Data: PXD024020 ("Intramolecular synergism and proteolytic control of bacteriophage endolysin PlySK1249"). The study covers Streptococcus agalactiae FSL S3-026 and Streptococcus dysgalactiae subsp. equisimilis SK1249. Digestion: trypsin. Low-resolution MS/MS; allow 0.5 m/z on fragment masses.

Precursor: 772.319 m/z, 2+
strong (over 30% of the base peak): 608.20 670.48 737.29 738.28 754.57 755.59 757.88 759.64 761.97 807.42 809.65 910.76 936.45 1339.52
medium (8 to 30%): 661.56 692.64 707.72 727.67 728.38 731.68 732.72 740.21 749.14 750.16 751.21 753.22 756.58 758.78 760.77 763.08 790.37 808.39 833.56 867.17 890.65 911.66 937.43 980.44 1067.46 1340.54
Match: SFNQSGWEGM[Oxidation]QAW
Reliability: high
Monoisotopic mass: 1542.6198 Da
Intensity explained: 33%
Bond coverage: 5 of 12
Measured neutral mass: 1542.623 Da
Peptide ends: one end was not made by the enzyme
Order taken from the database: S1-Q4, G6-W7, G9-A12
Interpreted peaks: 737.29 is y6, 608.20 is y5, 1339.52 is b12, 807.42 is b7, 936.45 is b8, 738.28 is y6 M+1, 1067.46 is y9, 808.39 is b7 M+1, 1340.54 is b12 M+1, 790.37 is b7-NH3, 980.44 is y8, 937.43 is b8 M+1